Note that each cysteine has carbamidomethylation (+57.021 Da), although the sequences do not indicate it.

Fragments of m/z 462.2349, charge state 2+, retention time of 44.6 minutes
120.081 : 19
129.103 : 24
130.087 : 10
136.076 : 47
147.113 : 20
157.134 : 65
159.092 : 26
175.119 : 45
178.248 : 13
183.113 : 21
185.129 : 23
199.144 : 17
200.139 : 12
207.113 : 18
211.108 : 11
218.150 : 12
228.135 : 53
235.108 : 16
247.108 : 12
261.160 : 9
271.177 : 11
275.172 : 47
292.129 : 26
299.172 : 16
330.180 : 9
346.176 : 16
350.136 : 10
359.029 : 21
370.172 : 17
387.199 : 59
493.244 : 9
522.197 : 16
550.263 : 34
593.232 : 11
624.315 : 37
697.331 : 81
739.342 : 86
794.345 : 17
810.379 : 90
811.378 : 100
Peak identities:
mz,ion
147.113,y1 +K
218.150,y2 +A
275.172,y3 +G
624.315,y5 +YW
739.342,y6 +D
370.172,y6^2
810.379,y7 +A
185.129,b2 +LA
129.103,y1-18
130.087,y1-17
200.139,y2-18
157.134,a2
350.136,internal-ADY
522.197,internal-DYWG
136.076,imm Y
159.092,imm W
What it could be: {"LADYWGAK": "confident, 99%"}
PTMs: none
Formula: C44H62N10O12
Error: +0.4 ppm
Matched intensity: 46%
Backbone bonds with an ion: 6 of 7
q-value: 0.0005
Measured neutral mass: 922.455 Da
Residues whose order the peaks leave open: Y4-W5
Probably co-isolated: INFYPDR (2+, m/z 462.73): y1 175.119, b2 228.135, y3 387.199, y4 550.263, y5 697.331, y6 811.378

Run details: This one is from Moorella thermoacetica ATCC 39073. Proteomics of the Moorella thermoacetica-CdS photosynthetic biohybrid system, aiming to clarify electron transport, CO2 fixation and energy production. The sample: strain: ATCC 39073. Proteins were cut into peptides with trypsin. Fragment spectra were generated by HCD and measured on Orbitrap Fusion Lumos.